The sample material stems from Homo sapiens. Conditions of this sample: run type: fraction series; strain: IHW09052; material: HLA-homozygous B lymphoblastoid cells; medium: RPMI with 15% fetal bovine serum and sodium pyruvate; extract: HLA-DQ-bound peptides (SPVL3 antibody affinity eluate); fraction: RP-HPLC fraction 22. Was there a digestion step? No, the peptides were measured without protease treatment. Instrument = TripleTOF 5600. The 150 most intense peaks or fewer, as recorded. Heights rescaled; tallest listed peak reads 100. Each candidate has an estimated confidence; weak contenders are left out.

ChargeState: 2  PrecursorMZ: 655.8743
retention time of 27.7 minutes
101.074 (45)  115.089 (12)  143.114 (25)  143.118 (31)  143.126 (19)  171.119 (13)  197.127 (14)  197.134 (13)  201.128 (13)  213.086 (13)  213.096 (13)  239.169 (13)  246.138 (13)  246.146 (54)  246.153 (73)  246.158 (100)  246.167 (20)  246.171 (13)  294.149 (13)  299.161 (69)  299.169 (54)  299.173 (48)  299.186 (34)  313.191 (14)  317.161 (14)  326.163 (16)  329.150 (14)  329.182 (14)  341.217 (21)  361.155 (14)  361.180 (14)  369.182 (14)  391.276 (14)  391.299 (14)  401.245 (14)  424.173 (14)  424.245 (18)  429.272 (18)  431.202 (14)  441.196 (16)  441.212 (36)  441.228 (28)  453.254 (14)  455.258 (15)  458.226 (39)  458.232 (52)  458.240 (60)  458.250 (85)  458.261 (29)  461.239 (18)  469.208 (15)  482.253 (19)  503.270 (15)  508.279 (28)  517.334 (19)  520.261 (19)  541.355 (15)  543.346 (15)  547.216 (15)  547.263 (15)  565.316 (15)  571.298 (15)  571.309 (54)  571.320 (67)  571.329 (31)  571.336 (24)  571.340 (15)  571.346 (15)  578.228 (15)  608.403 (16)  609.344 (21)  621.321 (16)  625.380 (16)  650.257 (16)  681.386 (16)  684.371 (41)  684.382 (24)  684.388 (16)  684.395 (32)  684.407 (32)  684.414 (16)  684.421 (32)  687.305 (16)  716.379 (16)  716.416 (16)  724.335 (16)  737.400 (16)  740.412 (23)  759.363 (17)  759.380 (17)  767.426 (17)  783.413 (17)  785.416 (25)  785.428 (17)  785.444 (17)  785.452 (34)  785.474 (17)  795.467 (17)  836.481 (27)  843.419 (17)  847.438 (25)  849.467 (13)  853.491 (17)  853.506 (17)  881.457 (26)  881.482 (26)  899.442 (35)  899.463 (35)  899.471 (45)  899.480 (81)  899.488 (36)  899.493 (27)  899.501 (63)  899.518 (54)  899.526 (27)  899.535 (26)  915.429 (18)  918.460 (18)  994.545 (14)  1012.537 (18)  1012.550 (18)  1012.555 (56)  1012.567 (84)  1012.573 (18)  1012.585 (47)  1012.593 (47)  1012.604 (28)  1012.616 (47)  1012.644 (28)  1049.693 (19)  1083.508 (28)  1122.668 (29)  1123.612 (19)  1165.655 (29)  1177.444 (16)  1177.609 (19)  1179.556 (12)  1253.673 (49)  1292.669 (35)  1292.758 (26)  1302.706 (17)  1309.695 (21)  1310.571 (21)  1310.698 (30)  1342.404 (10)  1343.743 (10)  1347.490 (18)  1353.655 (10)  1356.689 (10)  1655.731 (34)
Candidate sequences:
1. GIQLNTILPDAR - 0.99
Calculated monoisotopic mass: 1309.7354 Da
Explained intensity: 16%
Cleavages seen: 8 of 11
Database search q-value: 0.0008
Precursor neutral mass: 1309.734 Da
Fragment annotation:
mz,ion
143.12,a2
246.16,y2
299.17,b3
361.18,y3
441.21,y4-NH3
458.23,y4
508.28,b5-H2O
571.32,y5
609.34,b6-H2O
684.41,y6
767.43,y7-H2O
785.45,y7
836.48,b8-NH3
853.51,b8
881.48,y8-H2O
899.49,y8
1012.57,y9
1123.61,y10-NH3